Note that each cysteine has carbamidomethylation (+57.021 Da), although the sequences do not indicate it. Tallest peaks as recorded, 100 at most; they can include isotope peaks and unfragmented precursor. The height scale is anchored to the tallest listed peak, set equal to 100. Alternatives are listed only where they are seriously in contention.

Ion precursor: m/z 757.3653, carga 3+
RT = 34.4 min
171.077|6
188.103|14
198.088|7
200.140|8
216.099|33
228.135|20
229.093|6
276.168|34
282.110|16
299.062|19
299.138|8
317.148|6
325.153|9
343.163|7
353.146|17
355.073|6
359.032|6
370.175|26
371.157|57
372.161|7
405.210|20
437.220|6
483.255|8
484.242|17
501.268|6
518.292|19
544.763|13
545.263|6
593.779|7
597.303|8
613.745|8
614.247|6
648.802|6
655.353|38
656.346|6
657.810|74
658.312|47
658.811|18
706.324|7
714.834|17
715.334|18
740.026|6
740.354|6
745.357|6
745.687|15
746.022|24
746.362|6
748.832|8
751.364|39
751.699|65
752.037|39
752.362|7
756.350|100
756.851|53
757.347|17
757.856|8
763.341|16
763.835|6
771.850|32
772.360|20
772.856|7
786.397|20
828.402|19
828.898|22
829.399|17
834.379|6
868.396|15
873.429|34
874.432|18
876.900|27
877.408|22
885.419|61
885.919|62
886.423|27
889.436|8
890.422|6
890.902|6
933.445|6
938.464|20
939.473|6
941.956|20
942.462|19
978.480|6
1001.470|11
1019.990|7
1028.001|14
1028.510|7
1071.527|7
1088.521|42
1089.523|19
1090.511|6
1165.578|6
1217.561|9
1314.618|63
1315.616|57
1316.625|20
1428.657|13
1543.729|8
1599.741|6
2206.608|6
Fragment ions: 276.168 y2, 405.210 y3, 518.292 y4, 655.353 y5, 786.397 y6, 873.429 y7, 437.220 y7++, 1088.521 y9, 544.763 y9++, 1217.561 y10, 1314.618 y11, 657.810 y11++, 1428.657 y12, 714.834 y12++, 771.850 y13++, 828.402 y14++, 885.419 y15++, 941.956 y16++, 1028.001 y18++, 1071.527 y19++, 216.099 b2, 317.148 b3, 501.268 b5, 876.900 b16++, 933.445 b17++, 648.802 y11-H2O++, 706.324 y12-NH3++, 763.341 y13-NH3++, 198.088 b2-H2O, 299.138 b3-H2O, 370.175 b4-H2O, 371.157 b4-NH3, 483.255 b5-H2O, 484.242 b5-NH3, 597.303 b6-H2O, 938.464 b9-H2O, 868.396 b16-NH3++, 188.103 a2, 751.364 precursor-H2O+++, 751.699 precursor-NH3+++, 200.140 IN-CO internal, 228.135 IN internal, 229.093 NN internal, 372.161 b4-NH3 M+1, 545.263 y9++ M+1, 658.312 y11++ M+1, 658.811 y11++ M+2, 715.334 y12++ M+1, 752.037 precursor-NH3+++ M+1, 828.898 y14++ M+1, 829.399 y14++ M+2, 874.432 y7 M+1, 877.408 b16++ M+1, 885.919 y15++ M+1, 886.423 y15++ M+2, 939.473 b9-H2O M+1, 942.462 y16++ M+1, 1028.510 y18++ M+1, 1089.523 y9 M+1, 1315.616 y11 M+1, 1316.625 y11 M+2
Peptide call: QSTAINLNNPESQSMHLETR - secure, 99%
Modified residues: none
Formula: C92H152N30O35S
Intensity explained: 74%
Bonds covered: 17 of 19
Observed mass: 2269.074 Da

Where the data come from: Derived from Homo sapiens. Precursors were fragmented using HCD.